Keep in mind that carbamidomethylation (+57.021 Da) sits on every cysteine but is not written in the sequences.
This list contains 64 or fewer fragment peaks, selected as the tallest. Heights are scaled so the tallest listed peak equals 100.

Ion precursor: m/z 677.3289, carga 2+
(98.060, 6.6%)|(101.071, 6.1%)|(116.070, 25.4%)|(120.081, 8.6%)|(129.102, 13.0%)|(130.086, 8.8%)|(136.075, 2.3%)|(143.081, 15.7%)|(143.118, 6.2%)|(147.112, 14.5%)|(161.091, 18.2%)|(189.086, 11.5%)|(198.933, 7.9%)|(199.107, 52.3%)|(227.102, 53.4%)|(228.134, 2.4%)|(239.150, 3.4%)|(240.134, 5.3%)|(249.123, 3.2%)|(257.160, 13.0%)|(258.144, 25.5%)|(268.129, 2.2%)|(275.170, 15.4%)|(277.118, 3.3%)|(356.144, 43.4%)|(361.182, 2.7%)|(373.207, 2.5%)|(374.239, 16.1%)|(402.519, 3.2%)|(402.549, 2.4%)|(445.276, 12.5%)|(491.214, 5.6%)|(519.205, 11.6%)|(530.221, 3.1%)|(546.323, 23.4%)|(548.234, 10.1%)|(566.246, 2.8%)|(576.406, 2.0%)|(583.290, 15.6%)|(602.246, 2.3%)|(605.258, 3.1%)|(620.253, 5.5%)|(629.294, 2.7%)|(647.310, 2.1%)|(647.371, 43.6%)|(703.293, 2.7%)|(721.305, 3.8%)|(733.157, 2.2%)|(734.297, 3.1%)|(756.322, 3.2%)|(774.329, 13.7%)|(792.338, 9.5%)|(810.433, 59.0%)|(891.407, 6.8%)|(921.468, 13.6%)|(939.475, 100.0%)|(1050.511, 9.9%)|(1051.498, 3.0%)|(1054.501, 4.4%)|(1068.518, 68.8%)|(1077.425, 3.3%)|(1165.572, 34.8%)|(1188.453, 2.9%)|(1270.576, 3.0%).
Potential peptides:
- STPEEYTTAVQK 99%
Modified residues: none
Elemental formula: C58H92N14O23
Calculated mass: 1352.6460 Da
Mass error: -2.0 ppm
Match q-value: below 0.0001
Species: Schistosoma mansoni
Measured neutral mass: 1352.643 Da
Residues the ladder does not order: S1-T2
Peak labels: 101.071 immonium Q | 129.102 y_1-H2O | 130.086 y_1-NH3 | 136.075 immonium Y | 147.112 y_1 | 161.091 a_2 | 189.086 b_2 | 199.107 int TP | 227.102 int PE | 228.134 int VQ | 257.160 y_2-H2O | 258.144 a_3 | 268.129 b_3-H2O | 275.170 y_2 | 356.144 int PEE | 373.207 int TTAV | 374.239 y_3 | 445.276 y_4 | 519.205 int PEEY | 546.323 y_5 | 583.290 y_10^2+ | 620.253 int PEEYT | 647.371 y_6 | 721.305 int PEEYTT | 810.433 y_7 | 921.468 y_8-H2O | 939.475 y_8 | 1050.511 y_9-H2O | 1051.498 y_9-NH3 | 1068.518 y_9 | 1165.572 y_10

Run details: Species sampled: Schistosoma mansoni. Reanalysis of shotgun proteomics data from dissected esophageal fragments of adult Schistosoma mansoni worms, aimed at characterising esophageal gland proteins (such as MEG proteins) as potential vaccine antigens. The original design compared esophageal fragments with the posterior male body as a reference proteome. The sample: material: esophageal fragment of adult worm; time: adult, 45 days after mouse infection. The proteins underwent trypsin digestion. Instrument = Q Exactive HF.